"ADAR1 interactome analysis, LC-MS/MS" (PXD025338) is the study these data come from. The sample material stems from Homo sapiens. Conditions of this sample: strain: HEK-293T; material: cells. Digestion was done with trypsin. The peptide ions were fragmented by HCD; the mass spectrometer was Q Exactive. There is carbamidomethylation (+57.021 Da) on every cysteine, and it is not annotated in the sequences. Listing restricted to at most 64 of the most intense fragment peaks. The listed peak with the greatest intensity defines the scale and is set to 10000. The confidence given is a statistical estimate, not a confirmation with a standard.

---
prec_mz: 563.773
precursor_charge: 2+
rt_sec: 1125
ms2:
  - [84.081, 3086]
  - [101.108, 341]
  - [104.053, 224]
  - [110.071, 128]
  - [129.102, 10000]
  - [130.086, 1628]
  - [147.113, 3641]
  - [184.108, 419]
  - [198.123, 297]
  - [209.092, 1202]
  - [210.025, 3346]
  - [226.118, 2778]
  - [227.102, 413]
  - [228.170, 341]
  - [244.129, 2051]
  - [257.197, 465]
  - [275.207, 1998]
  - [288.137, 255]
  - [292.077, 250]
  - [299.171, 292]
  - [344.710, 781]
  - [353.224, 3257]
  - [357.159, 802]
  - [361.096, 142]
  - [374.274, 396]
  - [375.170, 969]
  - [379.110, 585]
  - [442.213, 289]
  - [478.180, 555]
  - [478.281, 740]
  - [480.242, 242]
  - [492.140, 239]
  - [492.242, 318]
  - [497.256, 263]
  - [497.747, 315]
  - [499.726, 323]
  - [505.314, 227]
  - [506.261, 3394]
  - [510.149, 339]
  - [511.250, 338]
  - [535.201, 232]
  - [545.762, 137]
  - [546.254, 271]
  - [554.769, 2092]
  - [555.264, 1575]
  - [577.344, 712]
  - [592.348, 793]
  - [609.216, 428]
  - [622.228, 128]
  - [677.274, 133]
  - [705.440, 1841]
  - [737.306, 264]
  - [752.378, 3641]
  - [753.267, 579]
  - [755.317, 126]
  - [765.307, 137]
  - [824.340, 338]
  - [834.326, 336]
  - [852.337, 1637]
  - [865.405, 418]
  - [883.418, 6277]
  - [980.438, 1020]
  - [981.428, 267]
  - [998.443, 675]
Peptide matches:
  DKMCSMVKK 0.99
PTMs: only the fixed ones
Molecular formula: C45H83N13O14S3
Calculated monoisotopic mass: 1125.5345 Da
Cleavages seen: 8 of 8
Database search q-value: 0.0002
Species: Homo sapiens
Order taken from the database: none
Assigned peaks:
y1: 147.113
y2: 275.207
y3: 374.274
y4: 505.314
y5: 592.348
y6: 752.378
y7: 883.418
y7(2+): 442.213
y8(2+): 506.261
b2: 244.129
b3: 375.170
b4: 535.201
b5: 622.228
b6: 753.267
b7: 852.337
b8: 980.438
y1-H2O: 129.102
y1-NH3: 130.086
y2-H2O: 257.197
y7-H2O: 865.405
y8-H2O(2+): 497.256
y8-NH3(2+): 497.747
b2-H2O: 226.118
b2-NH3: 227.102
b3-H2O: 357.159
b7-H2O: 834.326
a7: 824.340
parent-H2O(2+): 554.769
parent-NH3(2+): 555.264
internal VK: 228.170
internal MC: 292.077
internal MCS: 379.110
internal CSMV: 478.180
internal MCSM: 510.149
immonium K-NH3: 84.081
immonium K: 101.108
immonium M: 104.053